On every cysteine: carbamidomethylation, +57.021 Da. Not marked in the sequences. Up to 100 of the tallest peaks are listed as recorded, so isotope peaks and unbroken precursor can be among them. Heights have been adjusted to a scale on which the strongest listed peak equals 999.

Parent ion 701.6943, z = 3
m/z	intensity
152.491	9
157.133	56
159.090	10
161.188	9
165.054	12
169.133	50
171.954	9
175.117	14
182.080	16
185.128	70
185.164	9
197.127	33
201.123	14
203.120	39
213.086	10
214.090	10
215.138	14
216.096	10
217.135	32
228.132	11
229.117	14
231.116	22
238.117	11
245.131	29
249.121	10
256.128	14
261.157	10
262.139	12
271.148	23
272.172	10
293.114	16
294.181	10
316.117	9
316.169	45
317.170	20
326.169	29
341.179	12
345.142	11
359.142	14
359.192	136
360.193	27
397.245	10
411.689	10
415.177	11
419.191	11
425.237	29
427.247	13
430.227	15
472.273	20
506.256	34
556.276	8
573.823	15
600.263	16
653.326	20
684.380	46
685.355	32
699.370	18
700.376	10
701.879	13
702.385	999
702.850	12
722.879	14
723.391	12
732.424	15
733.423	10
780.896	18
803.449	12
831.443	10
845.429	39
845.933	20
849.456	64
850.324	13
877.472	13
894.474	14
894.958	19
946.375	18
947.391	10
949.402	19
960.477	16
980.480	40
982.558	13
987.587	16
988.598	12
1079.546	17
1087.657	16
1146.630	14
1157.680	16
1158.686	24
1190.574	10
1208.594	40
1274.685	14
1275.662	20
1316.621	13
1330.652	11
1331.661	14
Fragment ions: a2 = 157.133; b2 = 185.128; y4-NH3++ = 228.132; y2 = 262.139; b3 = 316.169; b3 isotope = 317.170; IPD internal = 326.169; y3-H2O = 341.179; y3 = 359.192; y3 isotope = 360.193; y4 = 472.273; y6 = 732.424; y6 isotope = 733.423; y15++ = 894.474; y8 = 982.558; y10 = 1274.685
Putative peptide: LAMVEDAVEYHLFLIPDK (strong)
Modified residues: none; Share of listed intensity explained: 17%; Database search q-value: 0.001; Protein match: Ecdysoneless cell cycle regulator (Ecd, G3I2P4); Protein positions: 7-24; Observed mass: 2102.061 Da

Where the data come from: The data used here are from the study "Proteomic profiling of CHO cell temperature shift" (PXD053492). The sample under study is from Cricetulus griseus. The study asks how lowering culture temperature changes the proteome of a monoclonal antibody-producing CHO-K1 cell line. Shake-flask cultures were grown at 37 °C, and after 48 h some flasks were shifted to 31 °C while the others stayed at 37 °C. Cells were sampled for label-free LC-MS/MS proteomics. The sample: strain: CHO-K1 (monoclonal antibody producing); material: cells; medium: SFM-II; treatment: 37 °C (no shift). Proteins were cut into peptides with trypsin. How were the spectra acquired? On Orbitrap Eclipse, using HCD.